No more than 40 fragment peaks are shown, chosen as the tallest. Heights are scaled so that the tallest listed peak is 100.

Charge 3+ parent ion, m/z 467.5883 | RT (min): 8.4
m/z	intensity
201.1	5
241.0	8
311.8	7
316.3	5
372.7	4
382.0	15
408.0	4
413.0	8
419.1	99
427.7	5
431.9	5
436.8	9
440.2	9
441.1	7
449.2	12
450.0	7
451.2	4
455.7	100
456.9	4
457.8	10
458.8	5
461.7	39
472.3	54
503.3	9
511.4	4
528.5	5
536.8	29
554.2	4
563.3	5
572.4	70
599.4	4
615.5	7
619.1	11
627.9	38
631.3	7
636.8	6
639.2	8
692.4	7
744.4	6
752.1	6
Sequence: QEAEAQIKAREK - almost certain, 99%
Modified residues: none; Cleavages seen: 9 of 11; Protein match: Membrane protein insertase YidC (yidC, A0A2T5IIH7); Protein positions: 251-262; Taxon: Trichococcus patagoniensis; Neutral mass: 1399.743 Da; Residues the ladder does not order: A9-E11
Peaks accounted for: 372.7 is y6(2+), 382.0 is y10(3+), 419.1 is b11(3+), 436.8 is y7(2+), 440.2 is b4-18, 461.7 is precursor-18(3+), 472.3 is y8(2+), 503.3 is y4, 536.8 is y9(2+), 572.4 is y10(2+), 627.9 is b11(2+), 631.3 is y5, 636.8 is y11(2+), 639.2 is b6-18, 744.4 is y6

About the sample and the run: The sample material stems from Trichococcus patagoniensis. Digestion: trypsin. Spectra from LTQ Orbitrap, fragmentation method CID. Fragment masses are of low resolution, good to about 0.5 m/z.